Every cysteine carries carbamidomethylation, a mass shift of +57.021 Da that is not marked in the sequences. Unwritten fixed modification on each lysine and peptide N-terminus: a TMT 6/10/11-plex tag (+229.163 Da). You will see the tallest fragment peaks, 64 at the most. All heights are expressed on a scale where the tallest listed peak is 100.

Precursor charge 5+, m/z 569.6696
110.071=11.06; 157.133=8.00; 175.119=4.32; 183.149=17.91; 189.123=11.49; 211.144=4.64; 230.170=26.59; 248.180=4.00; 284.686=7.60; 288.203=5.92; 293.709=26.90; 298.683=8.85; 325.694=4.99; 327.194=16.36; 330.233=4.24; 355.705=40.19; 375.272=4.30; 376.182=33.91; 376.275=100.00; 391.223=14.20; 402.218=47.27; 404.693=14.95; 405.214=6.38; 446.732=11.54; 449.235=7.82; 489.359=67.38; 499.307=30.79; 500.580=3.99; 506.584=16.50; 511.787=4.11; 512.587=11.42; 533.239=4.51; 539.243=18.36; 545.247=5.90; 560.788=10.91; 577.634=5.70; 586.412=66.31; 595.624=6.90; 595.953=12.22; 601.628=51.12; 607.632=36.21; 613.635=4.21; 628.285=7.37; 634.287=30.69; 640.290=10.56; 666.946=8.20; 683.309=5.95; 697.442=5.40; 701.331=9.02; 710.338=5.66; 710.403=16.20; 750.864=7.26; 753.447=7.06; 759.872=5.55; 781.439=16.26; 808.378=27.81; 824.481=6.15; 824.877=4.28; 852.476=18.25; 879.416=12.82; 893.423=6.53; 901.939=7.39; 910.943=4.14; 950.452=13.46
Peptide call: GDHNRT[Phospho]LDRS[Phospho]GDLGDMEPLK
Confidence: near certain
Next best: none in contention
Modified residues: phosphorylation on T6 and phosphorylation on S10 | Elemental formula: C106[13C]8H190N32[15N]2O44P2S | Calculated mass: 2843.3080 Da | Matched intensity: 37% | Order not shown by the fragments: G1-D2, H3-R5, T6-D15, M16-E17
Ion assignments: y1 376.275, y2 489.359, y3 586.412, b2 402.218, y3++ 293.709, intact tag 230.170, b6-H3PO4++ 446.732, imm(H) 110.071, b8-H3PO4++ 560.788, b15+++ 666.946, b5++ 405.214, y4-H2O 697.442

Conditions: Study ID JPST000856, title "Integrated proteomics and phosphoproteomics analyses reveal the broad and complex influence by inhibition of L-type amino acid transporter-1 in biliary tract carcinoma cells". Biological source: Homo sapiens. The sample: strain: HuCCT1; material: biliary tract cancer cells; extract: IMAC phosphopeptide enrichment. Proteins were subjected to digestion with trypsin. Tandem mass spectra were obtained on Q Exactive.